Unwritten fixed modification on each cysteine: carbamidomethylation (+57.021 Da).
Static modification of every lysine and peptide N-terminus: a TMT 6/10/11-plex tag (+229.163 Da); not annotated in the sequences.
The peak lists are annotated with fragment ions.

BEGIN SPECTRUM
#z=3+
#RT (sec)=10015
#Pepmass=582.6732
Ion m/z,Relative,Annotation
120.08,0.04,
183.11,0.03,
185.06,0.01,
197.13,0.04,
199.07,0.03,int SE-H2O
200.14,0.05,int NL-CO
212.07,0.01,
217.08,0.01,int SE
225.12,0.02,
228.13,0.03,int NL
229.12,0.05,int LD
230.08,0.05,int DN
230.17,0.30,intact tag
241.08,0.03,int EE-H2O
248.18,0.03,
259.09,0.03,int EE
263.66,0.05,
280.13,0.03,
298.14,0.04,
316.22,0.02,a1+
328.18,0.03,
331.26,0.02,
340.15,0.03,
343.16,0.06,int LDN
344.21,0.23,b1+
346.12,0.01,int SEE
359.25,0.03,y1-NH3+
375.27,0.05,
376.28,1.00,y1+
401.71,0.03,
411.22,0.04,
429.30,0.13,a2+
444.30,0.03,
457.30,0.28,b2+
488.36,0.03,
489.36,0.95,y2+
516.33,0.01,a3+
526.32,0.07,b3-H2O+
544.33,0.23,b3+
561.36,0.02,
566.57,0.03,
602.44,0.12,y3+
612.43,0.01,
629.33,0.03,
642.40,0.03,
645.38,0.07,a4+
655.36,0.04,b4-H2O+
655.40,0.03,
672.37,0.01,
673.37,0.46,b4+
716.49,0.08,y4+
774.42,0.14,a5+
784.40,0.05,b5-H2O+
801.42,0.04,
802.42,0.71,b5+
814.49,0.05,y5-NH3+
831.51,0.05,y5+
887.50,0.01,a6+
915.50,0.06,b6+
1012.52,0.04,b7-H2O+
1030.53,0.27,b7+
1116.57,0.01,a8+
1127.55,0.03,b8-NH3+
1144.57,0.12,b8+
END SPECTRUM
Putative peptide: NISEELDNLIK, probability 99%
Formula: C71[13C]8H134N16[15N]2O25
Calculated monoisotopic mass: 1744.9977 Da
Cleavages seen: 10 of 10
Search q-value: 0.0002
Source protein: Isoform 2 of Sciellin (SCEL, O95171-2)
Residues: 229-239
Order not shown by the fragments: none

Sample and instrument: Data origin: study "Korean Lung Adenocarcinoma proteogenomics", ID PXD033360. The biological source of the sample is Homo sapiens. The proteins were cleaved with trypsin. Fragmentation was carried out by HCD, with Q Exactive as the instrument.